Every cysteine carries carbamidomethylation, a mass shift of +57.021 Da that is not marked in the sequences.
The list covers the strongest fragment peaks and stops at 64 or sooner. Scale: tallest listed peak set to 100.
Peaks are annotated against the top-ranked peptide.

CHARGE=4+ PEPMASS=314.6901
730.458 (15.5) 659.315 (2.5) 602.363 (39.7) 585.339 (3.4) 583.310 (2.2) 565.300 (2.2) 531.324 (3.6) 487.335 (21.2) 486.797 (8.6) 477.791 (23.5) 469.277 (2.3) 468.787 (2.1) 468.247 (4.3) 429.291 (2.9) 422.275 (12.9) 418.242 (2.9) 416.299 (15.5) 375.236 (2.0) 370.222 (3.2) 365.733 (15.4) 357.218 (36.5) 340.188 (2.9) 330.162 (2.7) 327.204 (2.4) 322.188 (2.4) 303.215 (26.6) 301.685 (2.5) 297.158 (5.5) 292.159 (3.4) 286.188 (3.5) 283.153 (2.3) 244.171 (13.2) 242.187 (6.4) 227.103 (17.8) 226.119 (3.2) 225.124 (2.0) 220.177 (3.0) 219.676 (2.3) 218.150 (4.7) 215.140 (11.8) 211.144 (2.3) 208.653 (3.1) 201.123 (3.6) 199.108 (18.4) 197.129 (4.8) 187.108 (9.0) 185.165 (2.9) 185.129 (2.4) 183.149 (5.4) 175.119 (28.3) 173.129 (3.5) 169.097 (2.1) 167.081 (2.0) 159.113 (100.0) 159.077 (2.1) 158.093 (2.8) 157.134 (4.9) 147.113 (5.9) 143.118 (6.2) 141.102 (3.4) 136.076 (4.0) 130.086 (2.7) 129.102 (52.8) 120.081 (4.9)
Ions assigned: {"y1+": 175.119, "y2+": 303.215, "y3+": 416.299, "y3++": 208.653, "y4+": 487.335, "y4++": 244.171, "y5+": 602.363, "y5++": 301.685, "y6+": 730.458, "y6++": 365.733, "y7++": 422.275, "y8++": 486.797, "y9+++": 357.218, "b2+": 187.108, "y1-NH3+": 158.093, "y2-NH3+": 286.188, "y5-NH3+": 585.339, "y8-H2O++": 477.791, "b2-H2O+": 169.097, "a2+": 159.113, "internal AL-CO": 157.134, "internal AL": 185.129, "internal VP": 197.129, "internal PE-CO": 199.108, "internal PE": 227.103, "internal LK": 242.187, "internal PEL": 340.188, "internal PELKD": 583.310}
Best hit: SVPELKDALKR, firm, 99%
Mods: none
Precursor mass error: +1.4 ppm
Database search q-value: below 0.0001
From protein: Ubiquitin carboxyl-terminal hydrolase 14 (Usp14, Q9JMA1)
Measured neutral mass: 1254.731 Da
Order taken from the database: S1-V2

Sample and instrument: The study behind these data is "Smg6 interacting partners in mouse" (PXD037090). Derived from Mus musculus. Sample conditions: material: chromatoid body from testis; genotype: Smg6 germ-cell conditional knockout (Ngn3-Cre); extract: DDX4 immunoprecipitation (chromatoid body isolation). The digest was prepared with trypsin. Instrument used: LTQ Orbitrap Elite. Fragmentation used: HCD.